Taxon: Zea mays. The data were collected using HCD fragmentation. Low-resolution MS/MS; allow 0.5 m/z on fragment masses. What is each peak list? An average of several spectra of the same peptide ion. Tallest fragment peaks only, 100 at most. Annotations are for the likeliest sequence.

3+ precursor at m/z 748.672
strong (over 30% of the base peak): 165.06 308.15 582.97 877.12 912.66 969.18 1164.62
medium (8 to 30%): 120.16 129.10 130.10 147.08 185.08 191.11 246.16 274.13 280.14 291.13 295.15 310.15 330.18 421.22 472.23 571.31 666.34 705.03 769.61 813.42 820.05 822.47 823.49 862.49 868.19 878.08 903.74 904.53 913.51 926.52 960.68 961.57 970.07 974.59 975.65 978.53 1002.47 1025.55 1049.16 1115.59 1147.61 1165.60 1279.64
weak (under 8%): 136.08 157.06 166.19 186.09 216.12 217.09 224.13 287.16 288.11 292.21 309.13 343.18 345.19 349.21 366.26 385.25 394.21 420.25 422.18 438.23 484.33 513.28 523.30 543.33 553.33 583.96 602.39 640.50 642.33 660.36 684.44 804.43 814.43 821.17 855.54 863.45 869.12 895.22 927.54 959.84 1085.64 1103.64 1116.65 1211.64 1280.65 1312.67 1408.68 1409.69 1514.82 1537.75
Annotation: [(147.08, "y1"), (310.15, "y2"), (438.23, "y3"), (822.47, "y7"), (978.53, "y8"), (1164.62, "y9"), (582.97, "y9^2"), (1279.64, "y10"), (1408.68, "y11"), (705.03, "y11^2"), (1537.75, "y12"), (769.61, "y12^2"), (820.05, "y13^2"), (877.12, "y14^2"), (912.66, "y15^2"), (969.18, "y16^2"), (1049.16, "y17^2"), (308.15, "b2"), (421.22, "b3"), (129.10, "y1-H2O"), (420.25, "y3-H2O"), (804.43, "y7-H2O"), (1147.61, "y9-NH3"), (280.14, "a2"), (120.16, "F immonium"), (136.08, "Y immonium"), (422.18, "b3 isotope"), (823.49, "y7 isotope"), (1165.60, "y9 isotope"), (1280.65, "y10 isotope"), (1409.69, "y11 isotope")]
Top candidate: FC(cam)IANTEEDWRPGTEQYK
Posterior probability: 99%
Other candidates: n/a
Calculated monoisotopic mass: 2242.9953 Da
Intensity explained: 49%
Bond coverage: 14 of 17
Stretches of unproven order: P12-E15